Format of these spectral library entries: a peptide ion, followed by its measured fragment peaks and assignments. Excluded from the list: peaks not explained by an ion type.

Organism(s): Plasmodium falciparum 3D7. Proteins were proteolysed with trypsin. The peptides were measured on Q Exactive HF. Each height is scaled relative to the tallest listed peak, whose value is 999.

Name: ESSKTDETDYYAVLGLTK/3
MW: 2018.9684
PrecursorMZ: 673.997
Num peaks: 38
129.102 148 y1-H2O
130.085 16 y1-NH3
136.075 999 imm(Y)
143.117 26 internal AV-CO
147.112 49 y1
171.113 43 internal AV
189.087 15 a2
199.070 12 b2-H2O
207.112 17 internal YA-CO
216.134 22 internal SK
217.082 23 b2
230.150 18 y2-H2O
235.106 33 internal YA
248.161 132 y2
270.181 20 internal VLG
272.159 14 internal GLT
284.197 21 internal AVL
334.175 44 internal YAV
341.217 44 internal AVLG
361.245 21 y3
385.244 11 internal LGLT
414.198 22 b4-H2O
418.265 113 y4
432.208 15 b4
442.161 11 internal DYY
531.350 143 y5
533.252 12 b5
630.271 53 b6-H2O
630.416 104 y6
701.453 206 y7
759.311 18 b7-H2O
777.320 21 b7
864.513 92 y8
975.381 75 b9-H2O
993.397 125 b9
1138.458 25 b10-H2O
1139.435 15 b10-NH3
1156.469 20 b10
Posterior probability: 0.99